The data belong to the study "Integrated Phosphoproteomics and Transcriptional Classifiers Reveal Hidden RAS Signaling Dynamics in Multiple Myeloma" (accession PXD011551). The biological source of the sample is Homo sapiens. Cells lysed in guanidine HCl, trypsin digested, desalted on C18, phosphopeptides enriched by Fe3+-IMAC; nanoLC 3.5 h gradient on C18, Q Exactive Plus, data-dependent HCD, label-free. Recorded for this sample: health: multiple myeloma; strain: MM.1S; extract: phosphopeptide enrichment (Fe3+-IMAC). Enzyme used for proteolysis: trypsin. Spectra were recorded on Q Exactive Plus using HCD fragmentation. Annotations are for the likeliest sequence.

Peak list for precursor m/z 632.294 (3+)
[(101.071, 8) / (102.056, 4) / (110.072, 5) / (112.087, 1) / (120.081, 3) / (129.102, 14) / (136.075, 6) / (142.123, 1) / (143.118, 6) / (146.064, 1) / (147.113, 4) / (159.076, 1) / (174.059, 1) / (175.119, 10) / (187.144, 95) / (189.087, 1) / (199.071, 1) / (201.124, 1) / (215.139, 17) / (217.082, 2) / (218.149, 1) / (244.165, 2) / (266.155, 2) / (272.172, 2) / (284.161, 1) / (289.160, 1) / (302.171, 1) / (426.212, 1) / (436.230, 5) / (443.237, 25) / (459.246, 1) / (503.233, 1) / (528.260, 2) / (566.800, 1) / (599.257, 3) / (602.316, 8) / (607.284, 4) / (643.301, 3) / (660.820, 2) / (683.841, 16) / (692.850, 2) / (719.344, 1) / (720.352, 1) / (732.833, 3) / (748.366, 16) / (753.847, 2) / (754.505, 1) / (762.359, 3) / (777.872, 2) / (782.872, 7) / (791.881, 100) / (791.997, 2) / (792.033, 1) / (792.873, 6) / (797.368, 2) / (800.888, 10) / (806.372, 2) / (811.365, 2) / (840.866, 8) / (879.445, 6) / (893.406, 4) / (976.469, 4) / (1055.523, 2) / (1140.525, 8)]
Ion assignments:
  175.119 y_1 +R
  289.160 y_2 +N
  443.237 y_4 +PG
  732.833 y_12(2+)
  840.866 y_14(2+) +SE
  215.139 b_2 +TL
  302.171 b_3 +S
  1055.523 b_9
  528.260 b_9(2+)
  426.212 y_4-NH3
  643.301 y_6-H3PO4
  976.469 y_9-H3PO4
  566.800 y_10-H3PO4(2+)
  602.316 y_11-H3PO4(2+)
  683.841 y_12-H3PO4(2+)
  748.366 y_13-H3PO4(2+)
  791.881 y_14-H3PO4(2+)
  284.161 b_3-H2O
  187.144 a_2
  189.087 internal SE-CO
  199.071 internal SE-H2O
  201.124 internal LS
  217.082 internal SE
  102.056 immonium E
  110.072 immonium H
  112.087 immonium R-NH3
  136.075 immonium Y
Leading candidate: TLSEYARPHVMS[Phospho]PGNR - 99%
Modified residues: phosphorylation on S12 | Elemental formula: C77H124N25O27PS | Matched intensity: 73% | Bond coverage: 7 of 15 | Source protein: Atrophin-1 (ATN1, P54259) | Observed mass: 1893.860 Da